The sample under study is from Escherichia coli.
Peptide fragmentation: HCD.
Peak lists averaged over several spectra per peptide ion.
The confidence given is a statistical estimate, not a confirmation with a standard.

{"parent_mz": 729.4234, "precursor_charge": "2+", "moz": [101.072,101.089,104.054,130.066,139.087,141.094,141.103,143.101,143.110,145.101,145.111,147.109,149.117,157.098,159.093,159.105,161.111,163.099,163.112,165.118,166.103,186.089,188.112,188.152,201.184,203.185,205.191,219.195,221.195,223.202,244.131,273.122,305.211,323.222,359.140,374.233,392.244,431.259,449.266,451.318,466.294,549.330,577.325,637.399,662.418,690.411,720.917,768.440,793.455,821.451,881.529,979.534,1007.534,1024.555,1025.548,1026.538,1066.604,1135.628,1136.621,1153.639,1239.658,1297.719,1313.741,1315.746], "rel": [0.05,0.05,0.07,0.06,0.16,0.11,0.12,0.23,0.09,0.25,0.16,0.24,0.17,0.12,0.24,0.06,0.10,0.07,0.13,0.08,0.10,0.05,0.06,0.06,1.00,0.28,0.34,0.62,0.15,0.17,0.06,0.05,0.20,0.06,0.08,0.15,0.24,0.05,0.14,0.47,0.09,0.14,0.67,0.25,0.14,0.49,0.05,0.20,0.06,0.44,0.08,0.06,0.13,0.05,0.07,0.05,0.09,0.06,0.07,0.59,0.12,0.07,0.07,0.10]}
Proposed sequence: [iTRAQ8plex]-SGQIMWK[iTRAQ8plex]
Confidence: 0.99
Modifications: an iTRAQ 8-plex tag on the N-terminus and an iTRAQ 8-plex tag on K7
Elemental formula: C52[13C]14H108N16[15N]2O16S
Matched intensity: 39%
Cleavages seen: 6 of 6
Protein: Outer membrane protein assembly factor BamB (bamB, P77774)
Protein positions: 274-280
Order taken from the database: none
Matched peaks: 577.325: b3; 690.411: b4; 451.318: y1; 821.451: b5; 637.399: y2; 159.093: imm. W; 392.244: b1; 305.211: cleaved tag; 768.440: y3; 549.330: a3; 449.266: b2; 662.418: a4; 1007.534: b6; 1066.604: y6; 881.529: y4; 104.054: imm. M; 979.534: a6; 793.455: a5; 720.917: p-NH3 2+; 101.072: imm. Q; 431.259: b2-H2O